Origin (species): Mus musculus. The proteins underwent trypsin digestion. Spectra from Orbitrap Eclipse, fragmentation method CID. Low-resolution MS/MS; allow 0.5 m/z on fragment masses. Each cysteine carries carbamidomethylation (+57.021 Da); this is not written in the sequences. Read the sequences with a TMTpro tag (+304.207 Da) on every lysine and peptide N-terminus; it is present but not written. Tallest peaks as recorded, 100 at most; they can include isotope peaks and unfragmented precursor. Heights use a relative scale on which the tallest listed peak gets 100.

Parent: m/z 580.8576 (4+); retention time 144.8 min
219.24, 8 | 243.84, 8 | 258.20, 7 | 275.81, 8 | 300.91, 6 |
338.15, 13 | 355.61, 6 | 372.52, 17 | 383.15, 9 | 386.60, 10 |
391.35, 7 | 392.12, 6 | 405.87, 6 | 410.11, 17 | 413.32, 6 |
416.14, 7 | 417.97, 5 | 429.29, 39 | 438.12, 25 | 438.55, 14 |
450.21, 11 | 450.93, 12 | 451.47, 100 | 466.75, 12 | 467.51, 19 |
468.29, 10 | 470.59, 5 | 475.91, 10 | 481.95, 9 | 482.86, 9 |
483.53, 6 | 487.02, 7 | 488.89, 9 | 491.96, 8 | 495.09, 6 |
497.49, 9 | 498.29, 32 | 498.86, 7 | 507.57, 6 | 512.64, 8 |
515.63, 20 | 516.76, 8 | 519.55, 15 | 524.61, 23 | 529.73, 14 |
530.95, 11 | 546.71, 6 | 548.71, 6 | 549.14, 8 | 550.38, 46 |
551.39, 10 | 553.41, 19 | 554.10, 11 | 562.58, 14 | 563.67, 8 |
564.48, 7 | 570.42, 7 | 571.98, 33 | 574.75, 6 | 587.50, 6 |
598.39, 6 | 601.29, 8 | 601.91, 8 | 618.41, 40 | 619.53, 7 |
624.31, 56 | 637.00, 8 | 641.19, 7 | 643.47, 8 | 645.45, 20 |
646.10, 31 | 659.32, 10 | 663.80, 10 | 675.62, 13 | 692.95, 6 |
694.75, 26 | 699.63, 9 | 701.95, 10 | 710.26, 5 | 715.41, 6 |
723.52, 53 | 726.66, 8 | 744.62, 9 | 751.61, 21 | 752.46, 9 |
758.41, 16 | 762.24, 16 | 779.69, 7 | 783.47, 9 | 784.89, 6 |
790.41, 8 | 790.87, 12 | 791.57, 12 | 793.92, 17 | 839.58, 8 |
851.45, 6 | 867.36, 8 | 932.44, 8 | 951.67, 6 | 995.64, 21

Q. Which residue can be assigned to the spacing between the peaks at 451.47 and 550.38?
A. The gap amounts to 98.91; the matching residue is valine (V) at residue mass 99.07.

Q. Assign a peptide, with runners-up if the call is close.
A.
1) LQESLGQSAAIIAALVK (99%)

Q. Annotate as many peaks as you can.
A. 451.47 (y1) | 550.38 (y2) | 275.81 (y2++) | 587.50 (y9++) | 723.52 (y12++) | 762.24 (b4) | 932.44 (b6) | 701.95 (b11++) | 758.41 (b12++) | 793.92 (b13++) | 645.45 (b10++ or y3-H2O) | 551.39 (y2 13C)

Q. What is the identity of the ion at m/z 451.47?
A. m/z 451.47 is labelled y1, which refers to the last residue (K), charge 1+.

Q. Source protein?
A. D-ribitol-5-phosphate cytidylyltransferase (Crppa, Q5RJG7), residues 418 to 434.

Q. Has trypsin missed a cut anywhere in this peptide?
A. None.